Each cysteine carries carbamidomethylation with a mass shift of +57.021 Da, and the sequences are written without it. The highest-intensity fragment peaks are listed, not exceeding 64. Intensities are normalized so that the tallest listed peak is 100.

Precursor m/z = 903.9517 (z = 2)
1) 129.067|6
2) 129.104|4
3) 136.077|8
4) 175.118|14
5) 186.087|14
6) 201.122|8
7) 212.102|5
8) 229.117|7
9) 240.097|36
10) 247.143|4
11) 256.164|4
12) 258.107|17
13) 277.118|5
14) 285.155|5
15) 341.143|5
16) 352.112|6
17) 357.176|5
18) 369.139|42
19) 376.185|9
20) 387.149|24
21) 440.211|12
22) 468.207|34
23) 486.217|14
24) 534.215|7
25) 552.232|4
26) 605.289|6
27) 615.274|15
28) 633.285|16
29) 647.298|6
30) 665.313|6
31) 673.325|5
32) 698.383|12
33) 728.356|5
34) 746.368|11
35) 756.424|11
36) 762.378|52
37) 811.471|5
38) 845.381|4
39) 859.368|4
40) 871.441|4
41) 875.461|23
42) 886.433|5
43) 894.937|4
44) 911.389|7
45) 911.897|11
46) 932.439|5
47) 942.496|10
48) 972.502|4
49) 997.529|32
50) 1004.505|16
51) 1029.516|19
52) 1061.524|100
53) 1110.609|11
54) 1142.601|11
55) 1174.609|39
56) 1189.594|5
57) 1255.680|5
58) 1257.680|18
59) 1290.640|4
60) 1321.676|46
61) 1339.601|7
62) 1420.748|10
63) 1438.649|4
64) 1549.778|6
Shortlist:
1) EQEVFIGELPLM[+15.9949]TER - very high
Modified residues: oxidation on M12 | Mass error: +1.0 ppm | Intensity explained: 74% | Bond coverage: 9 of 14 | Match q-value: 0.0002 | Neutral mass: 1805.889 Da | Residues the ladder does not order: E1-Q2, P10-E14
Fragment ions:
1) 129.067|6 "?"
2) 129.104|4 "?"
3) 136.077|8 "?"
4) 175.118|14 "y1"
5) 186.087|14 "?"
6) 201.122|8 "int. EV-CO"
7) 212.102|5 "?"
8) 229.117|7 "int. EV"
9) 240.097|36 "b2-H2O"
10) 247.143|4 "int. VF"
11) 256.164|4 "?"
12) 258.107|17 "b2"
13) 277.118|5 "?"
14) 285.155|5 "?"
15) 341.143|5 "?"
16) 352.112|6 "?"
17) 357.176|5 "int. QEV"
18) 369.139|42 "b3-H2O"
19) 376.185|9 "int. EVF"
20) 387.149|24 "b3"
21) 440.211|12 "?"
22) 468.207|34 "b4-H2O"
23) 486.217|14 "b4"
24) 534.215|7 "?"
25) 552.232|4 "?"
26) 605.289|6 "a5"
27) 615.274|15 "b5-H2O"
28) 633.285|16 "b5"
29) 647.298|6 "?"
30) 665.313|6 "?"
31) 673.325|5 "?"
32) 698.383|12 "y6-CH4SO"
33) 728.356|5 "b6-H2O"
34) 746.368|11 "b6"
35) 756.424|11 "?"
36) 762.378|52 "y6"
37) 811.471|5 "?"
38) 845.381|4 "?"
39) 859.368|4 "?"
40) 871.441|4 "?"
41) 875.461|23 "y7"
42) 886.433|5 "?"
43) 894.937|4 "parent-H2O^2"
44) 911.389|7 "?"
45) 911.897|11 "?"
46) 932.439|5 "b8"
47) 942.496|10 "?"
48) 972.502|4 "?"
49) 997.529|32 "y9-CH4SO"
50) 1004.505|16 "y8"
51) 1029.516|19 "?"
52) 1061.524|100 "y9"
53) 1110.609|11 "y10-CH4SO"
54) 1142.601|11 "?"
55) 1174.609|39 "y10"
56) 1189.594|5 "?"
57) 1255.680|5 "?"
58) 1257.680|18 "y11-CH4SO"
59) 1290.640|4 "?"
60) 1321.676|46 "y11"
61) 1339.601|7 "?"
62) 1420.748|10 "y12"
63) 1438.649|4 "?"
64) 1549.778|6 "y13"

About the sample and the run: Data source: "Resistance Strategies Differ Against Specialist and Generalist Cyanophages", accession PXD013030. Sample details: organism: Synechococcus; treatment: cyanophage infection. Peptides were produced with trypsin as the protease. The instrument was Q Exactive, and the fragmentation method was HCD.